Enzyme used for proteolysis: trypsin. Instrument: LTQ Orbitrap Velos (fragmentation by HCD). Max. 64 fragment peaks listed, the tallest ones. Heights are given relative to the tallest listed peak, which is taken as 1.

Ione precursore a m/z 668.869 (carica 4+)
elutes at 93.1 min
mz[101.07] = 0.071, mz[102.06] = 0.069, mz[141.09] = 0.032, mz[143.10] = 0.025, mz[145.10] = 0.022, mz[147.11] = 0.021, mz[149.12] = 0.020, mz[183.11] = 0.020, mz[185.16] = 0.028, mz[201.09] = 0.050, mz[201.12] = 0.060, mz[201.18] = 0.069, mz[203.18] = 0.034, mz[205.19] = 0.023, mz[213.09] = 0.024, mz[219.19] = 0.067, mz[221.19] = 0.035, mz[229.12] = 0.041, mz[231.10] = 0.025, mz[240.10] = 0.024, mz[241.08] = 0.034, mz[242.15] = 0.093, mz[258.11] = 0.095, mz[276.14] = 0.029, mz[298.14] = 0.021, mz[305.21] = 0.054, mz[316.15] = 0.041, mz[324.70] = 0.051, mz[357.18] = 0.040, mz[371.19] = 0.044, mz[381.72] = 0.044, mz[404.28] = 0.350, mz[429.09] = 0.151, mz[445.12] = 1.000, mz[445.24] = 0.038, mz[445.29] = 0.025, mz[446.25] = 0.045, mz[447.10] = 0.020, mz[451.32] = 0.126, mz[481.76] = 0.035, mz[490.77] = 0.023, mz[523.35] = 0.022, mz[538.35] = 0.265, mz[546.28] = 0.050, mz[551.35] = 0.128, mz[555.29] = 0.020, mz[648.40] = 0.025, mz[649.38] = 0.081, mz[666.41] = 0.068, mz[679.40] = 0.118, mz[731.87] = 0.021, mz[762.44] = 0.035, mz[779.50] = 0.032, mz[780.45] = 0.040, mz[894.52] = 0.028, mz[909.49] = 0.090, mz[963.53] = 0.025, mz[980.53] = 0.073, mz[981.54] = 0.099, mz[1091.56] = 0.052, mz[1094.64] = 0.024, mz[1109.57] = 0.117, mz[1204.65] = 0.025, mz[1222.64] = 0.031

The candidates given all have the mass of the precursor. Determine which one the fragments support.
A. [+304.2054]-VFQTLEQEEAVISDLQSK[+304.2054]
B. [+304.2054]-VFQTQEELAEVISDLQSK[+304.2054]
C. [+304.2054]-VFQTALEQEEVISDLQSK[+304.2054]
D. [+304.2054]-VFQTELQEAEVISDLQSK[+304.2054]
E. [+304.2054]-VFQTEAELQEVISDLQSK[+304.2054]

[+304.2054]-VFQTEAELQEVISDLQSK[+304.2054] (E). Count the b and y ions that match: 11 for A, 11 for B, 11 for C, 12 for D and 15 for E.

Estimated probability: 99%
Labelled peaks: 404.28 is b1, 538.35 is y2, 551.35 is b2, 451.32 is y1, 679.40 is b3, 1109.57 is b7, 981.54 is y6, 258.11 is QE internal, 242.15 is LQ internal, 909.49 is b5, 649.38 is y3-NH3, 980.53 is b6, 101.07 is Q immonium, 102.06 is E immonium, 666.41 is y3, 201.12 is IS internal, 305.21 is whole tag, 1091.56 is b7-H2O, 324.70 is y3-H2O++, 201.09 is EA internal, 371.19 is ELQ internal, 229.12 is EV internal, 316.15 is ISD internal, 357.18 is QEV internal, 780.45 is b4, 762.44 is b4-H2O, 779.50 is y4, 1222.64 is b8, 276.14 is FQ internal, 894.52 is y5, 648.40 is y3-H2O, 1204.65 is b8-H2O, 231.10 is TE internal, 213.09 is TE-H2O internal, 240.10 is QE-H2O internal, 1094.64 is y7, 523.35 is a2, 298.14 is ISD-H2O internal, 183.11 is IS-H2O internal